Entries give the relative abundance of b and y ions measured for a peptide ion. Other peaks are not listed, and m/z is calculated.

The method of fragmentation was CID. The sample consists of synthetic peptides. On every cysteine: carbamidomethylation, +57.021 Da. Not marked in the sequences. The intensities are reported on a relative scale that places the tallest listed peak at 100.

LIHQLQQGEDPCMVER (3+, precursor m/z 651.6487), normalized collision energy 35
227.175 2 b2
246.650 1 b4 2+
303.192 1 b5 2+
304.162 9 y2
364.234 3 b3
367.221 3 b6 2+
396.181 55 y6 2+
403.230 10 y3
431.251 8 b7 2+
453.694 17 y7 2+
459.761 7 b8 2+
492.293 4 b4
518.215 4 y8 2+
524.283 29 b9 2+
534.270 11 y4
546.726 10 y9 2+
581.796 77 b10 2+
605.377 8 b5
610.755 16 y10 2+
630.323 8 b11 2+
674.785 4 y11 2+
694.301 8 y5
710.338 5 b12 2+
731.327 4 y12 2+
733.436 16 b6
775.858 7 b13 2+
791.354 55 y6
795.356 3 y13 2+
825.392 13 b14 2+
861.494 7 b7
863.885 100 y14 2+
889.914 10 b15 2+
906.381 29 y7
918.516 5 b8
920.427 1 y15 2+
1035.423 5 y8
1047.558 8 b9
1092.445 11 y9
1162.585 17 b10

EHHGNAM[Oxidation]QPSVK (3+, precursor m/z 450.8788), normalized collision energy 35
147.113 7 y1
215.637 7 y4 2+
246.181 4 y2
279.666 21 y5 2+
288.120 4 b5 2+
323.638 11 b6 2+
333.213 7 y3
353.184 25 y6 2+
388.702 75 y7 2+
397.156 36 b7 2+
404.168 7 b3
430.266 100 y4
461.189 18 b4
474.234 7 y9 2+
509.712 7 b9 2+
542.764 18 y10 2+
553.228 7 b10 2+
558.325 64 y5
575.232 11 b5
602.762 14 b11 2+
611.293 4 y11 2+
646.269 4 b6
705.360 25 y6
776.397 7 y7

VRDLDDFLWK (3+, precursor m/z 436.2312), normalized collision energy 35
147.113 5 y1
223.642 4 y3 2+
242.648 3 b4 2+
256.177 3 b2
297.176 27 y4 2+
300.161 39 b5 2+
333.192 43 y2
354.689 17 y5 2+
357.674 31 b6 2+
371.204 6 b3
412.203 7 y6 2+
446.276 100 y3
484.288 11 b4
487.751 10 b8 2+
526.258 1 y8 2+
580.790 5 b9 2+
593.345 25 y4
599.315 21 b5
604.309 3 y9 2+
708.372 20 y5
714.342 28 b6
823.398 4 y6
861.410 7 b7
974.494 2 b8

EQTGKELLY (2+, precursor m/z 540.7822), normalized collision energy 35
182.081 100 y1
258.108 8 b2
295.165 67 y2
359.156 12 b3
393.703 10 b7 2+
408.249 6 y3
412.232 16 y7 2+
416.178 2 b4
450.245 78 b8 2+
476.261 6 y8 2+
665.387 6 y5
673.315 2 b6
722.408 27 y6
786.399 18 b7
823.456 47 y7
899.483 53 b8

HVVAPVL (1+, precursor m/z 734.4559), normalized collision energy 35
237.135 13 b2
328.223 23 y3
336.203 22 b3
399.260 11 y4
407.240 100 b4
498.329 14 y5
504.293 9 b5
597.397 1 y6
603.361 33 b6